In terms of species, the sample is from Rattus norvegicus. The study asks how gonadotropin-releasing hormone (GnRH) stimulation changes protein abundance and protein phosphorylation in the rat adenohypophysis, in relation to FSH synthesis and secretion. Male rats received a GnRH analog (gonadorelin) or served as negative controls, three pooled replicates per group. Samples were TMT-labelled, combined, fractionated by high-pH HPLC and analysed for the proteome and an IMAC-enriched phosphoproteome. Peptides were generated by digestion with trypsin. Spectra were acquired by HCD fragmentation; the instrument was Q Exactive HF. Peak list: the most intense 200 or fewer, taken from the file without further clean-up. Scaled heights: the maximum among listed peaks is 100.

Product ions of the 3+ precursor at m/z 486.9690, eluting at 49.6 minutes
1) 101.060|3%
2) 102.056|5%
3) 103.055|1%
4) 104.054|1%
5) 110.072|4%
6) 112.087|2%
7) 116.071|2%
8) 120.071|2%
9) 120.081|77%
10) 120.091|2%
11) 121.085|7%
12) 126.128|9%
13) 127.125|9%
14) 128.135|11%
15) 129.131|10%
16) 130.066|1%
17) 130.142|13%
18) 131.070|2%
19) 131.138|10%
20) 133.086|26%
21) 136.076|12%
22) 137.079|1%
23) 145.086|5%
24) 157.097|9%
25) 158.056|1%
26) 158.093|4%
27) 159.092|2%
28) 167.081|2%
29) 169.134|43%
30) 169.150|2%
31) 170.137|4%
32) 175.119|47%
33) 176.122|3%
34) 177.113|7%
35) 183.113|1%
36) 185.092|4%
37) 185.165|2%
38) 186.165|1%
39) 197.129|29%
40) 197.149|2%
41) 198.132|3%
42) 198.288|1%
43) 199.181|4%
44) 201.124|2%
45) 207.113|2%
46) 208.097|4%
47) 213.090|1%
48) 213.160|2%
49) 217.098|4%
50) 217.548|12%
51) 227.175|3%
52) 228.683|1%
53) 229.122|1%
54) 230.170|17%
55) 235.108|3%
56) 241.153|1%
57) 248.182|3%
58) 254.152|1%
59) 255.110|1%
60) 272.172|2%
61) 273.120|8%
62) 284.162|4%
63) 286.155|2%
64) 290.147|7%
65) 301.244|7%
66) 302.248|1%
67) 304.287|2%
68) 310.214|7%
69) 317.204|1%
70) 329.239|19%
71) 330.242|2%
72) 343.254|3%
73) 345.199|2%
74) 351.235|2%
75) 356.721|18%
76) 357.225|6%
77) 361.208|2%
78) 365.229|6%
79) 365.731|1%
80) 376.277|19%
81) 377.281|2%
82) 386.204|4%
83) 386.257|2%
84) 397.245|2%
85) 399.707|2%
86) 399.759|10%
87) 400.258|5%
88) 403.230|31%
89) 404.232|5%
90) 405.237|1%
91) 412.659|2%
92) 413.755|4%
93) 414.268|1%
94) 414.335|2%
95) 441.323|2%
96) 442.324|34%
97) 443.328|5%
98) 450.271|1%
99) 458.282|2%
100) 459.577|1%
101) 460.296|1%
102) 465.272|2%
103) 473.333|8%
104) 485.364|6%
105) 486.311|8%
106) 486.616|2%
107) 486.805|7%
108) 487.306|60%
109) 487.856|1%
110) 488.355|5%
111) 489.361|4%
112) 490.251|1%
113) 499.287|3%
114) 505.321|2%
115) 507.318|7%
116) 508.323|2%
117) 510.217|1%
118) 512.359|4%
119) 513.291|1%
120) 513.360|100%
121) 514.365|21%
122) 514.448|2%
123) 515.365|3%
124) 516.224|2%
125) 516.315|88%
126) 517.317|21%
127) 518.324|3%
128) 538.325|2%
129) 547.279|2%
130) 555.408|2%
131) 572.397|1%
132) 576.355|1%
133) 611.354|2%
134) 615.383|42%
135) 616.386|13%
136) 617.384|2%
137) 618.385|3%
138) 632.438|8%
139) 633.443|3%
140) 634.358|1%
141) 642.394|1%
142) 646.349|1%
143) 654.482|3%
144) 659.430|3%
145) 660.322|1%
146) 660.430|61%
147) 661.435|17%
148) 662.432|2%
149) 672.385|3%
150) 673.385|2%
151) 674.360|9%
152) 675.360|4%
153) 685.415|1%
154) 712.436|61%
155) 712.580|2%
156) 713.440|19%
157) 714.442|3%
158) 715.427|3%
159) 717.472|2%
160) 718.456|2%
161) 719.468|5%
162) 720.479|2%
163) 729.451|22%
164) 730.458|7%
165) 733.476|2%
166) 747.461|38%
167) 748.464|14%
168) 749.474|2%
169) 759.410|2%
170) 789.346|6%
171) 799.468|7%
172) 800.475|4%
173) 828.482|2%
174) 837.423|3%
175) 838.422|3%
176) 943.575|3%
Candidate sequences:
1) [TMT6plex]-VLAFSPVIIDR (99%)
PTMs: a TMT 6/10/11-plex tag on the N-terminus; Elemental formula: C66[13C]4H116N15[15N]O17; Matched intensity: 73%; Cleavages seen: 10 of 10; Observed mass: 1457.885 Da; Residues whose order the peaks leave open: none
What each peak is: 112.09 = imm(R-NH3) | 120.08 = imm(F) | 121.09 = imm(F) M+1 | 126.13 = tag reporter | 127.13 = tag reporter | 128.14 = tag reporter | 129.13 = tag reporter | 130.14 = tag reporter | 131.14 = tag reporter | 157.10 = internal-SP-CO | 158.09 = y(1)-NH3 | 167.08 = internal-SP-H2O | 169.13 = internal-PV-CO | 170.14 = internal-PV-CO M+1 | 175.12 = y(1) | 176.12 = y(1) M+1 | 185.09 = internal-SP | 185.17 = internal-VI-CO | 197.13 = internal-PV | 198.13 = internal-PV M+1 | 199.18 = internal-II-CO | 207.11 = internal-FS-CO | 213.16 = internal-VI | 217.10 = internal-FS-H2O | 227.18 = internal-II | 230.17 = tag ion | 235.11 = internal-FS | 273.12 = y(2)-NH3 | 284.16 = internal-SPV | 290.15 = y(2) | 301.24 = a(1) | 302.25 = a(1) M+1 | 310.21 = internal-PVI | 329.24 = b(1) | 330.24 = b(1) M+1 | 356.72 = y(6) 2+ | 357.23 = y(6) 2+ M+1 | 386.20 = y(3)-NH3 | 397.25 = internal-SPVI | 403.23 = y(3) | 404.23 = y(3) M+1 | 405.24 = y(3) M+2 | 442.32 = b(2) | 443.33 = b(2) M+1 | 485.36 = a(3) | 499.29 = y(4)-NH3 | 513.36 = b(3) | 514.37 = b(3) M+1 | 515.37 = b(3) M+2 | 516.32 = y(4) | 517.32 = y(4) M+1 | 518.32 = y(4) M+2 | 538.33 = internal-PVIID | 615.38 = y(5) | 616.39 = y(5) M+1 | 632.44 = a(4) | 633.44 = a(4) M+1 | 660.43 = b(4) | 661.44 = b(4) M+1 | 712.44 = y(6) | 713.44 = y(6) M+1 | 714.44 = y(6) M+2 | 719.47 = a(5) | 729.45 = b(5)-H2O | 730.46 = b(5)-H2O M+1 | 747.46 = b(5) | 748.46 = b(5) M+1 | 749.47 = b(5) M+2 | 799.47 = y(7) | 800.48 = y(7) M+1 | 943.58 = b(7)